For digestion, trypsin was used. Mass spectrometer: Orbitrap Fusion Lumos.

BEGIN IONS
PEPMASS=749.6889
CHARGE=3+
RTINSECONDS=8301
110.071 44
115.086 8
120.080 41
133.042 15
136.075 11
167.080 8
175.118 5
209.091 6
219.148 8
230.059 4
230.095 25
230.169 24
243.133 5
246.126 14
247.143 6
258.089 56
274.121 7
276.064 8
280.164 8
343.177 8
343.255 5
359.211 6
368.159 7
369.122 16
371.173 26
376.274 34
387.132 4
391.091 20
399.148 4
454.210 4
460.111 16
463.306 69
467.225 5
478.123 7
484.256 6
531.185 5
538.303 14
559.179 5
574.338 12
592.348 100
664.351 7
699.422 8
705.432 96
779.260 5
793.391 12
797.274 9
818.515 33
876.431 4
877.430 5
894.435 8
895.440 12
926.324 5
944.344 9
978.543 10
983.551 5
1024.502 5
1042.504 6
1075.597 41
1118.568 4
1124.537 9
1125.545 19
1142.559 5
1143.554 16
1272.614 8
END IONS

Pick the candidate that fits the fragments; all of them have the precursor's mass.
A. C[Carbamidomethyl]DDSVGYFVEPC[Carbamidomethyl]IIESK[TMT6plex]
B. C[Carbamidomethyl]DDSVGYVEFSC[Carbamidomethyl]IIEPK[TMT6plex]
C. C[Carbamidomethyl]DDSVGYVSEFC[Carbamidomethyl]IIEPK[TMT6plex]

A fits best.

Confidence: 99%
Peak labels: 376.274 = y1+ | 463.306 = y2+ | 592.348 = y3+ | 705.432 = y4+ | 818.515 = y5+ | 978.543 = y6+ | 1075.597 = y7+ | 538.303 = y7++ | 276.064 = b2+ | 391.091 = b3+ | 478.123 = b4+ | 797.274 = b7+ | 944.344 = b8+ | 574.338 = y3-H2O+ | 460.111 = b4-H2O+ | 559.179 = b5-H2O+ | 779.260 = b7-H2O+ | 926.324 = b8-H2O+ | 133.042 = a1+ | 219.148 = int FV-CO | 230.095 = int PC[Carbamidomethyl]-CO | 243.133 = int IE | 246.126 = int C[Carbamidomethyl]I-CO | 247.143 = int FV | 258.089 = int PC[Carbamidomethyl] | 274.121 = int C[Carbamidomethyl]I | 368.159 = int GYF | 369.122 = int EPC[Carbamidomethyl]-H2O | 371.173 = int PC[Carbamidomethyl]I | 387.132 = int EPC[Carbamidomethyl] | 467.225 = int VGYF | 484.256 = int PC[Carbamidomethyl]II | 120.080 = imm F | 136.075 = imm Y | 230.169 = cleaved tag